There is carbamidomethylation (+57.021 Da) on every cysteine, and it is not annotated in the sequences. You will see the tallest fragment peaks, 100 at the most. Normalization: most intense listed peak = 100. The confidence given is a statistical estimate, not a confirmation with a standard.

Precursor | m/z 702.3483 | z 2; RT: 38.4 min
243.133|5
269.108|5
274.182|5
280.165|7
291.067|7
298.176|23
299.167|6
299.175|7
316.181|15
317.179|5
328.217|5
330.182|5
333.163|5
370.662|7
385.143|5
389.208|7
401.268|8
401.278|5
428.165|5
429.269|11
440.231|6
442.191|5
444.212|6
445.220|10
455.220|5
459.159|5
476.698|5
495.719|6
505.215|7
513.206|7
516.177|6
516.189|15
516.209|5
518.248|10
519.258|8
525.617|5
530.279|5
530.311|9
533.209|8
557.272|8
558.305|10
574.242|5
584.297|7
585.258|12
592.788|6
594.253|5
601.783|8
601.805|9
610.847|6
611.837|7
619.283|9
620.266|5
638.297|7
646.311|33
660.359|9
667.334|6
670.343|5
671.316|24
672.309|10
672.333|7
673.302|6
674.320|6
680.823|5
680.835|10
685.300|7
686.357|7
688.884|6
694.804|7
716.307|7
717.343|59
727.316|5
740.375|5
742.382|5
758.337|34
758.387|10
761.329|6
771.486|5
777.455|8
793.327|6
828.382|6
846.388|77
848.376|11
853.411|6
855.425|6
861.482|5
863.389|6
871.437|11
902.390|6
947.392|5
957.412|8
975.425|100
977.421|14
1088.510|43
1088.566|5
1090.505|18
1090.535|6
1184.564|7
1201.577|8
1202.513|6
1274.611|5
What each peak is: 274.182 y2 +VR; 389.208 y3 +D; 518.248 y4 +E; 646.311 y5 +Q; 717.343 y6 +A; 846.388 y7 +E; 975.425 y8 +E; 1088.510 y9 +L; 1201.577 y10 +L; 316.181 b3 +TTL; 429.269 b4 +L; 558.305 b5 +E; 758.387 b7 +EA; 828.382 y7-H2O; 957.412 y8-H2O; 1184.564 y10-NH3; 592.788 y10-NH3 2+; 298.176 b3-H2O; 740.375 b7-H2O; 401.268 a4; 530.311 a5; 328.217 internal TLL
Assignment: TTLLEEAQEDVR [confident]
Calculated monoisotopic mass: 1402.6940 Da | Error: -8.5 ppm | Matched intensity: 45% | Neutral mass: 1402.682 Da | Order not fixed by the main ion series: V11-R12

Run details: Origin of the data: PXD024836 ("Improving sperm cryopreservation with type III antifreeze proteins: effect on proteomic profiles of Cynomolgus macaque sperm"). Sample details: organism: Macaca fascicularis; material: sperm. The protease used was trypsin. Recorded on timsTOF Pro.